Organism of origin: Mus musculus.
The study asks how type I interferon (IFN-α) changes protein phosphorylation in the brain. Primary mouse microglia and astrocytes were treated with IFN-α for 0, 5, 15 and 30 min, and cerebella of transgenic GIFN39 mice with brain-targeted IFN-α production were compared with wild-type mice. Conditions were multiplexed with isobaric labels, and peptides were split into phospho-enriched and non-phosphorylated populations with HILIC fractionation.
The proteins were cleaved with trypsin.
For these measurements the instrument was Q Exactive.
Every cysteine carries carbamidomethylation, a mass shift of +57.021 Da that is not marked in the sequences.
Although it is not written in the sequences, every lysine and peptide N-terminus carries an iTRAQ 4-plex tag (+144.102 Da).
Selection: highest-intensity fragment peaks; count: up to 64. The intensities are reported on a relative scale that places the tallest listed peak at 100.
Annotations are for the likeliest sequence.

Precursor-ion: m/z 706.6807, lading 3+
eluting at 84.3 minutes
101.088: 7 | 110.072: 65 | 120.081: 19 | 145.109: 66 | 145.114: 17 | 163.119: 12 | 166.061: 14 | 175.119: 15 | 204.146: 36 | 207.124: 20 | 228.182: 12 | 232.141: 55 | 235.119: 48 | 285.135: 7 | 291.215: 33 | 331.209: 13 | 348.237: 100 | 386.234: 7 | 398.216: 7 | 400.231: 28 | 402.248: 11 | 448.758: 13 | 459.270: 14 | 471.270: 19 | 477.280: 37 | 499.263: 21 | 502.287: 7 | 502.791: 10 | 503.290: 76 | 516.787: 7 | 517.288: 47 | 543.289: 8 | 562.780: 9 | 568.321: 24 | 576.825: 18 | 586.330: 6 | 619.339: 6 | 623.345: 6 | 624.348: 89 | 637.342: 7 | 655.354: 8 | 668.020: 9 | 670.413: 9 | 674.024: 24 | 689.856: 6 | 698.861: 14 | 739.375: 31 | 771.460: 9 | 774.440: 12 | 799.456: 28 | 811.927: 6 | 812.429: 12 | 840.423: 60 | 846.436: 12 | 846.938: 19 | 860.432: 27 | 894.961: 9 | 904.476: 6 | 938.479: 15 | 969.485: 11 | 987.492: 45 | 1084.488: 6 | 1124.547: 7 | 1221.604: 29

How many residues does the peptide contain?
The peptide is 14 residues long.

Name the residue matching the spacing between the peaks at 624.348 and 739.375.
gap=115.027; residue=aspartate (D); residue mass=115.027

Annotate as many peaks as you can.
y1 = 291.215, y2 = 348.237, y3 = 477.280, y4 = 624.348, y5 = 739.375, y6 = 840.423, y7 = 987.492, y8 = 1124.547, y8^2 = 562.780, y9 = 1221.604, y11^2 = 811.927, b1 = 232.141, y2-17 = 331.209, y3-18 = 459.270, y7-18 = 969.485, y12-98^2 = 846.436, y13-98^2 = 894.961, b3-98 = 398.216, b4-98 = 670.413, b5-98 = 799.456, b5-98^2 = 400.231, b6-98^2 = 448.758, b7-98^2 = 517.288, b10-98^2 = 698.861, a1 = 204.146, p-98^3 = 674.024, internal-PH-28 = 207.124, internal-PH = 235.119, internal-HF = 285.135, internal-KE = 402.248, H immonium = 110.072, F immonium = 120.081, cleaved tag = 145.109, y11^2 M+1 = 812.429, y12-98^2 M+1 = 846.938

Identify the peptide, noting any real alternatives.
- SPS(ph)KEPHFTDFEGK | 99%